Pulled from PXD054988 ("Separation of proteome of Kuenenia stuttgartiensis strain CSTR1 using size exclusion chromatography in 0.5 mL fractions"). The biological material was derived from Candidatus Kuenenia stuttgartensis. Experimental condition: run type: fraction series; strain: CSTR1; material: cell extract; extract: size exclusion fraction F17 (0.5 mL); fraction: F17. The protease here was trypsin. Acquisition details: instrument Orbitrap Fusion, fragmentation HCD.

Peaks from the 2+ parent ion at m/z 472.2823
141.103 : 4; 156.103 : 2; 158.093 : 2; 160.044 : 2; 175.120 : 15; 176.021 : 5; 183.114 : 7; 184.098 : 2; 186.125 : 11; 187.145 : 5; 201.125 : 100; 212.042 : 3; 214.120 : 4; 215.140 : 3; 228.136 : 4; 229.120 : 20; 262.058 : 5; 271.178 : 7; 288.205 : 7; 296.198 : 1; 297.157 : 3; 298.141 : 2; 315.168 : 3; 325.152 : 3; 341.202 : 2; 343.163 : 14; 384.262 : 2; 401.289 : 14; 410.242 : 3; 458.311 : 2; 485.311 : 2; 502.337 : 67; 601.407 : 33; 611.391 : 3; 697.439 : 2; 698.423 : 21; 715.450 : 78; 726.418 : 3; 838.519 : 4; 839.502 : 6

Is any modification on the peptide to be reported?
Nope.

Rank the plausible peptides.
- DLNVTILR (99%)

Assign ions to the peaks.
[(201.125, "a(2)"), (715.450, "y(6)"), (502.337, "y(4)"), (601.407, "y(5)"), (698.423, "y(6)-NH3"), (229.120, "b(2)"), (175.120, "y(1)"), (343.163, "b(3)"), (401.289, "y(3)"), (186.125, "internal-NV-CO"), (271.178, "y(2)-NH3"), (288.205, "y(2)"), (187.145, "internal-TI-CO"), (214.120, "internal-NV"), (228.136, "internal-LN"), (315.168, "a(3)"), (215.140, "internal-TI"), (325.152, "b(3)-H2O"), (485.311, "y(4)-NH3"), (697.439, "y(6)-H2O"), (158.093, "y(1)-NH3"), (384.262, "y(3)-NH3")]

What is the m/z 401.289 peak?
What appears at m/z 401.289 is y(3), namely the last 3 residues (ILR), charge 1+.

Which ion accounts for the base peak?
That peak, m/z 201.125, is a(2): the first 2 residues (DL), charge 1+, minus CO.

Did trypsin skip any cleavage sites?
None were missed.